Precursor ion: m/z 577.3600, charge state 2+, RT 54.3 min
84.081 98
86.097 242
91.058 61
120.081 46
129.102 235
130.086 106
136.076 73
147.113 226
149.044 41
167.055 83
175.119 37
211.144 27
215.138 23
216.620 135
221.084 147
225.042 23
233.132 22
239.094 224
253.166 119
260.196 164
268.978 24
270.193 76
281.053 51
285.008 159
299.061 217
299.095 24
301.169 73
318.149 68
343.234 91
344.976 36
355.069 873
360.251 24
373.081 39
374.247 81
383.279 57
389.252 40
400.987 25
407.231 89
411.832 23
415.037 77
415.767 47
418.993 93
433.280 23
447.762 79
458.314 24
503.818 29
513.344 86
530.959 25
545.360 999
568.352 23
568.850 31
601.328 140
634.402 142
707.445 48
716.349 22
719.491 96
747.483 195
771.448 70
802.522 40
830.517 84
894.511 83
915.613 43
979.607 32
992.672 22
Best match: IRLPPGIM[+15.9949]IK, secure, 99%
Mods: oxidation on M8 | Formula: C53H96N14O12S | Mass error: +0.1 ppm | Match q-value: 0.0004 | Order not fixed by the main ion series: I1-R2, P4-G6
Labelled peaks:
mz,ion
84.081,K-NH3 immonium
86.097,L/I immonium
129.102,y1-H2O
130.086,y1-NH3
147.113,y1
253.166,b2-NH3
260.196,y2
270.193,b2
318.149,int GIM[+15.9949]
343.234,y3-CH4SO
374.247,b7²⁺
383.279,b3
407.231,y3
447.762,b8²⁺
545.360,precursor-CH4SO²⁺
568.352,precursor-H2O²⁺
568.850,precursor-NH3²⁺
634.402,b6
707.445,y7-CH4SO
719.491,a7
747.483,b7
771.448,y7
830.517,b8-CH4SO
894.511,b8

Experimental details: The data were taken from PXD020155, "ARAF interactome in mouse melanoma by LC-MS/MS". The material is from Mus musculus. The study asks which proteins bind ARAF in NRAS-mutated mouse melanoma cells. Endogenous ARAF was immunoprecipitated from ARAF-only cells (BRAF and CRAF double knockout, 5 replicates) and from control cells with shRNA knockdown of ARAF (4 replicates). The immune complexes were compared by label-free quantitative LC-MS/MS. The sample: strain: NRAS-mutated mouse melanoma cells; material: cultured melanoma cells; medium: HAM F-12 with 10% fetal bovine serum; extract: anti-ARAF immunoprecipitation, on-bead tryptic digest. Digestion protease: trypsin. Instrument used: Q Exactive HF-X. Fragmentation used: HCD.